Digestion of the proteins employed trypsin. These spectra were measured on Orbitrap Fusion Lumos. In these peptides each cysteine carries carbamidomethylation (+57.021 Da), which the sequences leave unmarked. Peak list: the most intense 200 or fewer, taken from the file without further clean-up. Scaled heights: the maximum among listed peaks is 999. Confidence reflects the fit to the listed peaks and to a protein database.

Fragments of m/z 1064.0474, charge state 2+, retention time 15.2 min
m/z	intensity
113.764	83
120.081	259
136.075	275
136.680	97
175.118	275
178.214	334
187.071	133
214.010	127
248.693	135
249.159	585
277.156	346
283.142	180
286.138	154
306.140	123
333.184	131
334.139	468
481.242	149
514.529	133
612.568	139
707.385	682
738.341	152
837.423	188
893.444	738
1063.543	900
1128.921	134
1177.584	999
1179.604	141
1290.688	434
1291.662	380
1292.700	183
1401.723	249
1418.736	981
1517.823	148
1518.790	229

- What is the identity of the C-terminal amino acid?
  Arginine, symbol R.

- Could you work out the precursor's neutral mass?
  It comes to 2126.080 Da, via (m/z − 1.00728) × 2.

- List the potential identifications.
  IYFGEVQLNGLGEGFQTVR
Conf.: firm

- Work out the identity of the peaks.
  y1+ (175.118), y6+ (707.385), y8+ (893.444), y11+ (1177.584), y12+ (1290.688), y13+ (1418.736), y14+ (1517.823), b2+ (277.156), b4+ (481.242), b7+ (837.423), b12+ (1291.662), y13-NH3+ (1401.723), a2+ (249.159), int. GE (187.071), int. GEV (286.138), int. FGE (334.139), F immonium (120.081), Y immonium (136.075)

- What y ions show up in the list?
  y1, y6, y8, y11, y12, y13 and y14.

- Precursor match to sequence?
  The calculated m/z equals 1064.0471; accordingly, the error equals +0.3 ppm.

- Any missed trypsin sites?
  Zero.